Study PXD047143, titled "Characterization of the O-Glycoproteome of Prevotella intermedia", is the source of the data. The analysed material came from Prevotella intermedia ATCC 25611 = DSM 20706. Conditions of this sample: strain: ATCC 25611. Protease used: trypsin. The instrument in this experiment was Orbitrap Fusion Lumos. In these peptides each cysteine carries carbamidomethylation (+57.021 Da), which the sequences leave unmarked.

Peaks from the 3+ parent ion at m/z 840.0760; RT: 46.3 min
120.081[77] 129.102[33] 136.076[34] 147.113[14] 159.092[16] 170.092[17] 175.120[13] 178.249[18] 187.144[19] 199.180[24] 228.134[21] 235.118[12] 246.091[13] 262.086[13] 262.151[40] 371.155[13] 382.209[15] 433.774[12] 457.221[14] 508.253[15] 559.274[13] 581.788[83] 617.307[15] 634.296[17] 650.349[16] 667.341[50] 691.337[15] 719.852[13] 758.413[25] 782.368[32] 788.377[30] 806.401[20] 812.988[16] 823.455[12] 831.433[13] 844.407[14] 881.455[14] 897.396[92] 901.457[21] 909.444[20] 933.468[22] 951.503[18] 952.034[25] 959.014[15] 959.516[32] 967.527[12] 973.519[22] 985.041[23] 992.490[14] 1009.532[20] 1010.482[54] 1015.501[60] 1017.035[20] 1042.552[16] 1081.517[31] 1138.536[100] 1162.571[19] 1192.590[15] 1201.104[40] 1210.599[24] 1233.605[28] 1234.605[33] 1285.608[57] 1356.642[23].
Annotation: 175.120 y1 +R; 667.341 y5; 782.368 y6 +D; 897.396 y7 +D; 1010.482 y8 +I; 1081.517 y9 +A; 1138.536 y10 +G; 1285.608 y11 +F; 1356.642 y12 +A; 634.296 b6; 788.377 b8 +PG; 901.457 b9 +L; 1015.501 b10 +N; 508.253 b10 2+; 1162.571 b11 +F; 581.788 b11 2+; 1233.605 b12 +A; 617.307 b12 2+; 951.503 b10-CH4SO; 228.134 internal-LN; 382.209 internal-PGLN; 120.081 imm. F; 136.076 imm. Y; 1234.605 b12 13C
Likeliest peptide: RSGVM[+15.9949]SPGLNFAFGAIDDSYIER (99%)
Share of listed intensity explained: 56%
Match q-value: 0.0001